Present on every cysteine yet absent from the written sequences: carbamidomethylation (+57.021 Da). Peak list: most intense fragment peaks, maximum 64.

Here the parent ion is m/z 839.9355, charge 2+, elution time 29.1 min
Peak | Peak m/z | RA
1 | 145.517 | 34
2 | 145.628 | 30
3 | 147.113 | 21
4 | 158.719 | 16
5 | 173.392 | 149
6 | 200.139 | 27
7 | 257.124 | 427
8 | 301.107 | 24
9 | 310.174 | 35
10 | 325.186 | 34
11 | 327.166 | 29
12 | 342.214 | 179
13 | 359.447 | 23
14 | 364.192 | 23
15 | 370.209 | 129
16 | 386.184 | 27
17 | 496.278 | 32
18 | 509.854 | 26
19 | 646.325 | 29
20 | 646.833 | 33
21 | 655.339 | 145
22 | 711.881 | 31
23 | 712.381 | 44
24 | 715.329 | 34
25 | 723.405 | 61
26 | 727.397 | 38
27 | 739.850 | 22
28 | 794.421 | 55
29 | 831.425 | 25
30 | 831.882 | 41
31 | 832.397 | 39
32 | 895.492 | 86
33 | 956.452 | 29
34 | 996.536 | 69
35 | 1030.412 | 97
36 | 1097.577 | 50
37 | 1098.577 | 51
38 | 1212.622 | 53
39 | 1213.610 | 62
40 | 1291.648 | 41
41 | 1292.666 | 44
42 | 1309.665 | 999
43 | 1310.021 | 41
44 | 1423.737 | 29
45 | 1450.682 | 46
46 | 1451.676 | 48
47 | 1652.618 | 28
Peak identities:
147.113: y1
310.174: y2
496.278: y4
723.405: y7
895.492: y9
996.536: y10
1097.577: y11
1212.622: y12
1309.665: y13
655.339: y13^2+
711.881: y14^2+
257.124: b3
370.209: b4
1291.648: y13-H2O
646.325: y13-H2O^2+
342.214: a4
831.425: p-NH3^2+
325.186: int(NLP)
712.381: y14^2+ M+1
1098.577: y11 M+1
Interpretation: AANLPDTTTAGAVSVYK
Match confidence: high, 99%
Modified residues: none; Molecular formula: C73H119N19O26; Protein: Periplasmic oligopeptide-binding protein (oppA, A0A0D8FXN5); Residues: 226-242; Precursor neutral mass: 1677.856 Da

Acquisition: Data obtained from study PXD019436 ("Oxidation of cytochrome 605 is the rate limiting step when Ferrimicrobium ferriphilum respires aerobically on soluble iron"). The sample material stems from Ferrimicrobium acidiphilum DSM 19497. Conditions of this sample: run type: fraction series; strain: DSM 19497; material: cells; fraction: basic reverse phase fraction 08. Digestion of the proteins employed trypsin. Instrument = Orbitrap Fusion; fragmentation = HCD.